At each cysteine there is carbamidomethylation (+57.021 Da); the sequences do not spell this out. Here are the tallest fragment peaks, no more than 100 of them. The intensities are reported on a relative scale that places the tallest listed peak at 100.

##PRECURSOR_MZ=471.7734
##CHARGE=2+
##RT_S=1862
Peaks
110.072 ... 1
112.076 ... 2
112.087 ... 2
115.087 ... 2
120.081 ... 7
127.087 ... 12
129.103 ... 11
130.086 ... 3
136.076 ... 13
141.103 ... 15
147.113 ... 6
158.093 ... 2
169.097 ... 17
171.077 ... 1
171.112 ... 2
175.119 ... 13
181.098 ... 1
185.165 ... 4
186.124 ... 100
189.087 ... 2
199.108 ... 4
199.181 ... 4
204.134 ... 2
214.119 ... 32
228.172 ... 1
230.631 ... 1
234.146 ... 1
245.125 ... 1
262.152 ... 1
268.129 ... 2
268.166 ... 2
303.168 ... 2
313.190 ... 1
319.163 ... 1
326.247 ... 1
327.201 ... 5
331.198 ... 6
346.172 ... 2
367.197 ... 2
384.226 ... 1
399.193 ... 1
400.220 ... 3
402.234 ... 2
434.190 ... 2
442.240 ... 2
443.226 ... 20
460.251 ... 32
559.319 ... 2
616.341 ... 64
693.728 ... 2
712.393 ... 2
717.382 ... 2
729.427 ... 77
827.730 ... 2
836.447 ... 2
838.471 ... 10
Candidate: NVIGVPTSR
Confidence: 0.99
Not ruled out: none in contention
Calculated mass: 941.5294 Da; Error: +3.0 ppm; Share of listed intensity explained: 72%; Backbone bonds with an ion: 6 of 8; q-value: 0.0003; Protein match: Iron compound ABC transporter periplasmic iron compound-binding protein (TPE_0067, S5ZRD8); Position in protein: 64-72; Stretches of unproven order: N1-V2, P6-T7
Annotated peaks: {"175.119": "y1", "262.152": "y2", "460.251": "y4", "230.631": "y4^2", "559.319": "y5", "616.341": "y6", "729.427": "y7", "214.119": "b2", "327.201": "b3", "384.226": "b4", "158.093": "y1-17", "245.125": "y2-17", "346.172": "y3-17", "442.240": "y4-18", "443.226": "y4-17", "712.393": "y7-17", "367.197": "b4-17", "186.124": "a2", "171.077": "int TS-18", "171.112": "int IG", "181.098": "int PT-18", "189.087": "int TS", "199.108": "int PT", "112.087": "R-17 immonium"}

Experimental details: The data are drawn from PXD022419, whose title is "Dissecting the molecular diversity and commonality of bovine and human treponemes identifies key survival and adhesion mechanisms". Conditions of this sample: organism: Treponema pedis; material: cell pellet. Digestion was done with trypsin. Instrument used: Q Exactive.